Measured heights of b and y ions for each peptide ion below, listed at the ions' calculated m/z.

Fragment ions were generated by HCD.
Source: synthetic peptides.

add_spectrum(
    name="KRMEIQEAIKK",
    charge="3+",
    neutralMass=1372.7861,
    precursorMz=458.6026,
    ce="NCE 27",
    mass=np.array([147.113,230.168,273.147,275.208,329.689,358.719,388.292,393.718,415.261,416.244,459.329,493.758,545.286,550.300,588.372,614.348,623.353,658.370,716.430,786.429,915.472,986.509,1099.593]),
    ab=np.array([0.67,0.05,0.08,0.28,0.34,0.11,0.22,0.35,0.12,0.07,0.46,0.43,0.37,0.27,1.00,0.27,0.79,0.28,0.39,0.12,0.09,0.23,0.44]),
    annotation=["y1","y4^2+","b4^2+","y2","b5^2+","y6^2+","y3","b6^2+","y7^2+","b3","y4","b8^2+","b4","b9^2+","y5","b10^2+","y10^2+","b5","y6","b6","b7","b8","b9"]
)

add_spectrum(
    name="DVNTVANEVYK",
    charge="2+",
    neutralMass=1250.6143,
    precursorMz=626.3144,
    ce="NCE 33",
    mass=np.array([147.113,215.103,310.176,329.146,409.245,430.193,538.287,652.330,723.367,822.436,923.483,1037.526]),
    ab=np.array([0.15,0.36,0.38,0.15,0.17,0.14,0.10,0.21,1.00,0.48,0.28,0.37]),
    annotation=["y1","b2","y2","b3","y3","b4","y4","y5","y6","y7","y8","y9"]
)

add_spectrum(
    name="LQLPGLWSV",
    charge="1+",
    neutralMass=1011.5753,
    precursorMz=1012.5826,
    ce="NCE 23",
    mass=np.array([242.150,355.234,391.198,509.308,622.392,658.356,771.440,808.472,895.504,899.499]),
    ab=np.array([0.02,0.02,0.01,0.03,0.24,1.00,0.30,0.43,0.11,0.01]),
    annotation=["b2","b3","y3","b5","b6","y6","y7","b7","b8","y8"]
)

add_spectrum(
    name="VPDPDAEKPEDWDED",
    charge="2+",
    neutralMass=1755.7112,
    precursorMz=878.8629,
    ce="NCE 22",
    mass=np.array([197.128,263.087,312.155,378.114,524.235,564.194,595.272,679.221,690.309,723.289,724.315,747.823,780.802,812.344,829.329,852.410,905.316,1033.411,1078.505,1162.453,1193.532,1233.491,1379.611,1445.570,1494.638,1560.597]),
    ab=np.array([0.15,0.07,0.51,0.10,0.17,0.17,0.10,0.04,0.25,0.43,0.16,0.70,0.17,0.80,1.00,0.30,0.39,0.11,0.09,0.04,0.19,0.13,0.08,0.24,0.05,0.10]),
    annotation=["b2","y2","b3","y3","b5","y4","b6","y5","b12^2+","y12^2+","b7","b13^2+","y13^2+","b14^2+","y14^2+","b8","y7","y8","b10","y9","b11","y10","b12","y12","b13","y13"]
)

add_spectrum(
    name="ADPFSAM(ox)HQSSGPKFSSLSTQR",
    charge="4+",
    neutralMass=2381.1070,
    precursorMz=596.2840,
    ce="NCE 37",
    mass=np.array([175.119,187.071,303.178,404.225,491.257,549.613,575.814,598.625,604.341,622.304,647.841,651.315,691.357,691.373,700.337,732.688,755.386,778.405,823.916,925.474,976.468,1053.569,1207.643,1294.675,1381.707]),
    ab=np.array([0.45,0.34,0.11,0.11,0.65,0.08,0.11,0.07,0.46,0.10,0.10,0.18,0.78,0.78,0.21,0.08,0.23,1.00,0.34,0.68,0.21,0.09,0.14,0.11,0.13]),
    annotation=["y1","b2","y2","y3","y4","y15^3+","y10^2+","y16^3+","y5","y17^3+","y12^2+","y18^3+","y13^2+","y6","y19^3+","y20^3+","y14^2+","y7","y15^2+","y8","y18^2+","y9","y11","y12","y13"]
)

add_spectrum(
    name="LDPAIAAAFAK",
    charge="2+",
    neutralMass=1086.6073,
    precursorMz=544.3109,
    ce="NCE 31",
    mass=np.array([147.113,218.150,229.118,326.171,430.255,436.255,507.293,510.292,578.330,691.414,762.451,859.504,974.531]),
    ab=np.array([0.12,0.03,0.14,0.03,1.00,0.04,0.08,0.03,0.27,0.28,0.17,0.22,0.04]),
    annotation=["y1","y2","b2","b3","y9^2+","y4","y5","b5","y6","y7","y8","y9","y10"]
)

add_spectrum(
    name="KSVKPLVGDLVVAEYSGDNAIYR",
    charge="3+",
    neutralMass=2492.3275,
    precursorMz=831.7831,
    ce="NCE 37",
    mass=np.array([175.119,216.134,315.203,338.182,376.755,405.266,443.298,451.266,462.779,519.321,522.303,568.856,618.390,636.346,653.434,751.373,752.503,808.395,809.524,895.427,924.551,1037.635,1058.490,1136.704,1187.533,1235.772,1258.570,1306.809,1357.638,1435.852,1456.707]),
    ab=np.array([0.33,0.03,0.13,0.24,0.03,0.03,0.29,0.11,0.25,0.34,0.10,0.19,0.03,0.73,0.08,0.14,0.19,0.64,0.02,1.00,0.21,0.33,0.75,0.30,0.48,0.06,0.68,0.03,0.31,0.02,0.03]),
    annotation=["y1","b2","b3","y2","b7^2+","b8^2+","b4","y3","b9^2+","b10^2+","y4","b11^2+","b12^2+","y5","b6","y6","b7","y7","b8","y8","b9","b10","y9","b11","y10","b12","y11","b13","y12","b14","y13"]
)

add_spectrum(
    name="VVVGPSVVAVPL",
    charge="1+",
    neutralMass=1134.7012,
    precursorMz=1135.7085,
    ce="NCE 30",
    mass=np.array([199.144,229.155,298.213,328.223,355.234,452.287,539.319,638.387,737.456,808.493,907.561]),
    ab=np.array([0.12,0.09,0.11,0.02,0.18,0.05,0.66,0.52,0.31,1.00,0.16]),
    annotation=["b2","y2","b3","y3","b4","b5","b6","b7","b8","b9","b10"]
)

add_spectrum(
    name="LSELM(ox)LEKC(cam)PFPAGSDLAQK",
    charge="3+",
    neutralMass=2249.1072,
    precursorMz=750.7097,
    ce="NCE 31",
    mass=np.array([147.113,201.123,275.171,330.166,346.208,443.250,443.735,459.293,560.772,565.796,590.285,609.299,645.811,661.352,703.370,718.373,731.359,774.380,789.410,830.922,832.412,886.463,960.507,960.982,1025.503,1033.531,1069.019,1120.538,1130.584,1364.659]),
    ab=np.array([0.09,0.13,0.04,0.12,0.06,0.04,0.34,0.09,0.05,0.02,0.06,0.04,0.02,0.03,0.04,0.21,0.03,0.04,0.14,0.05,0.05,1.00,0.06,0.04,0.03,0.04,0.04,0.13,0.11,0.05]),
    annotation=["y1","b2","y2","b3","y3","b4","y9^2+","y4","b9^2+","y11^2+","b5","b10^2+","y12^2+","y6","b6","y7","b12^2+","y14^2+","y8","y15^2+","b7","y9","b8","y17^2+","y18^2+","y10","y19^2+","b9","y11","b11"]
)

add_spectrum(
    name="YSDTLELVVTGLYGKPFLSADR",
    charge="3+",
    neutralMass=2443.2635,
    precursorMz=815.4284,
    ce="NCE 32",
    mass=np.array([175.119,251.103,290.146,361.183,366.130,403.214,448.215,467.177,467.261,561.299,577.304,580.261,633.846,662.356,708.367,709.304,712.880,762.414,805.420,811.949,822.388,868.491,921.456,933.012,933.515,989.554,990.537,1040.078,1097.591,1141.107,1153.600,1266.684,1323.706,1424.753,1523.822,1622.890,1736.911]),
    ab=np.array([0.20,0.20,0.02,0.03,0.14,0.04,0.12,0.16,0.03,0.05,0.11,0.04,0.04,0.15,0.05,0.05,0.34,0.40,1.00,0.32,0.03,0.35,0.03,0.38,0.46,0.14,0.61,0.06,0.09,0.10,0.43,0.13,0.34,0.48,0.26,0.08,0.03]),
    annotation=["y1","b2","y2","y3","b3","y7^2+","y4","b4","y8^2+","y5","y10^2+","b5","y11^2+","y12^2+","y6","b6","y13^2+","y14^2+","y7","y15^2+","b7","y16^2+","b8","y17^2+","y8","y18^2+","y9","y19^2+","y20^2+","y21^2+","y10","y11","y12","y13","y14","y15","b16"]
)